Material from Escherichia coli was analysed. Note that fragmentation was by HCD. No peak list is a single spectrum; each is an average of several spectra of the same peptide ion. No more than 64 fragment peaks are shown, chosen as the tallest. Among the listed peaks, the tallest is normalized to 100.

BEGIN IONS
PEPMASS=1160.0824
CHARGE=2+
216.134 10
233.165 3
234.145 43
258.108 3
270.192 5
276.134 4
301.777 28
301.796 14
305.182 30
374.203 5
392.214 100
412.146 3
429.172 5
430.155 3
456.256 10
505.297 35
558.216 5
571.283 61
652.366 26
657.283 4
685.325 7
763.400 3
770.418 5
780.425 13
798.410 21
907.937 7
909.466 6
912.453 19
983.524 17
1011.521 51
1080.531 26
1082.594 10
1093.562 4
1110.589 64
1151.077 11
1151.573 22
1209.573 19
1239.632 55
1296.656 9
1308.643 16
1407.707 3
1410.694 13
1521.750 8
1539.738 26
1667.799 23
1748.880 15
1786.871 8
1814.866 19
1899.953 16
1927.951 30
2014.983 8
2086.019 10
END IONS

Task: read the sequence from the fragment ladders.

The uncharged mass of the precursor at m/z 1160.0824 (2+) is 2318.150 Da.

y ladder (C-terminus first), start = water + proton (19.018):
y2 234.145: +215.127 = tentatively K + S, order unknown
y3 305.182: +71.037 = A
y4 392.214: +87.032 = S
y5 505.297: +113.083 = L/I
y6 652.366: +147.069 = F
y7 780.425: +128.059 = Q
y8 909.466: +129.041 = E
y10 1080.531: +171.065 = tentatively G + N, order unknown
y11 1209.573: +129.042 = E
y12 1308.643: +99.070 = V
y13 1407.707: +99.064 = V
y14 1521.750: +114.043 = N
y16 1748.880: +227.130 = tentatively A + R, or L/I + N, or Q + V, order unknown
What remains between the final y ion and the whole peptide (MH+)? 570.28 = an unassigned stretch

The b ladder begins at 1.007 (a proton) and is read from the N-terminus:
b2 270.192: +269.185 = tentatively L/I + R, order unknown
b? 456.256: +186.064 = tentatively W, or A + D, or E + G, order unknown
b? 571.283: +115.027 = D
b? 685.325: +114.042 = N
b? 798.410: +113.085 = L/I
b? 912.453: +114.043 = N
b? 1011.521: +99.068 = V
b? 1110.589: +99.068 = V
b? 1239.632: +129.043 = E
b? 1296.656: +57.024 = G
b? 1410.694: +114.038 = N
b? 1539.738: +129.044 = E
b? 1667.799: +128.061 = Q
b? 1814.866: +147.067 = F
b? 1927.951: +113.085 = L/I
b? 2014.983: +87.032 = S
b? 2086.019: +71.036 = A
Gap between the last b ion and the whole peptide (MH+, less water): 215.13 = tentatively K + S, order unknown

Combined: [269.185][186.064]DNLNVVEGNEQFLSA[215.127]. These steps give only the mass of each gap. L = Leu or Ile.

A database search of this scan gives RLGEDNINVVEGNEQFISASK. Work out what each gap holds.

- RL: calculated 269.185, observed 269.185
- GE: calculated 186.064, observed 186.064
- SK: calculated 215.127, observed 215.127
The whole peptide comes to 2318.150 Da, against 2318.150 measured.

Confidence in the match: high, 99%
Interpreted peaks:
234.15  y2
305.18  y3
392.21  y4
505.30  y5
652.37  y6
780.43  y7
909.47  y8
1080.53  y10
1209.57  y11
1308.64  y12
1407.71  y13
1521.75  y14
1748.88  y16
270.19  b2
456.26  b4
571.28  b5
685.33  b6
798.41  b7
912.45  b8
1011.52  b9
1110.59  b10
1239.63  b11
1296.66  b12
1410.69  b13
1539.74  b14
1667.80  b15
1814.87  b16
907.94  b16++
1927.95  b17
2014.98  b18
2086.02  b19
216.13  y2-H2O
374.20  y4-H2O
763.40  y7-NH3
1093.56  b10-NH3
770.42  a7
983.52  a9
1082.59  a10
1786.87  a16
1899.95  a17
1151.08  precursor-H2O++
1151.57  precursor-NH3++
258.11  internal EQ
276.13  internal QF
429.17  internal GNEQ
430.16  internal EGNE